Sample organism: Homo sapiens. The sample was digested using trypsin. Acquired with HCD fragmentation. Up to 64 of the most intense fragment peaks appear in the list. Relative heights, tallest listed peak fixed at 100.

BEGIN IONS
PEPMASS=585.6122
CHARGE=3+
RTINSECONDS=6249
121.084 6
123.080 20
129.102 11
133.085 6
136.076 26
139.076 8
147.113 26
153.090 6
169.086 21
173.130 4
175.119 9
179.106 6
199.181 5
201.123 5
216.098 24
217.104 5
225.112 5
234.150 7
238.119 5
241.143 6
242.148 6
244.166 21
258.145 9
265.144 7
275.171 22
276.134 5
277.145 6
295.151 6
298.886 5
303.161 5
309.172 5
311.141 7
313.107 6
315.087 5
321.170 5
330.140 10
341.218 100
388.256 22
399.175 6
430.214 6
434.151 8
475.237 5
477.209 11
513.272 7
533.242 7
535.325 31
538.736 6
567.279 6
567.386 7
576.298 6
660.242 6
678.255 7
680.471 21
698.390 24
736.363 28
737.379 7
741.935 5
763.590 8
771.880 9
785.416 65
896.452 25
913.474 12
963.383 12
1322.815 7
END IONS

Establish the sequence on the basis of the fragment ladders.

The uncharged mass of the precursor at m/z 585.6122 (3+) is 1753.815 Da.

y ladder from the C-terminus, baseline water + proton = 19.018:
y1 147.113: +128.095 = K
y2 275.171: +128.058 = Q
y3 388.256: +113.085 = L/I
y4 535.325: +147.069 = F
y5 698.390: +163.065 = Y
y6 785.416: +87.026 = S
y7 913.474: +128.058 = Q
Last y ion to MH+: 841.35 = a gap (residues unknown)

b ladder from the N-terminus, baseline proton = 1.007:
b2 216.098: +215.091 = a gap (could be N + T, or Q + S, in either order)
b3 330.140: +114.042 = N
b4 477.209: +147.069 = F

Between the cleavages of b 477.209 and y 913.474, by the precursor mass: 365.15 = a gap (residues unknown)

So far the sequence reads <gap 215.091>NF<gap 365.15>QSYFLQK, with masses in place of the unread parts. Each L may be isoleucine.

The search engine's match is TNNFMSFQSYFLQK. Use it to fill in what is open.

215.091: TN, 215.091 by calculation
365.15: MSF, 365.141 by calculation
Calculated mass 1753.813 Da; observed 1753.815 Da.

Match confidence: very strong, 99%
Annotation:
* 785.42 = y6
* 535.33 = y4
* 136.08 = immonium Y
* 147.11 = y1
* 896.45 = y7-NH3
* 216.10 = b2
* 698.39 = y5
* 388.26 = y3
* 275.17 = y2
* 913.47 = y7
* 129.10 = y1-H2O
* 477.21 = b4
* 330.14 = b3
* 258.15 = y2-NH3
* 678.26 = b6-NH3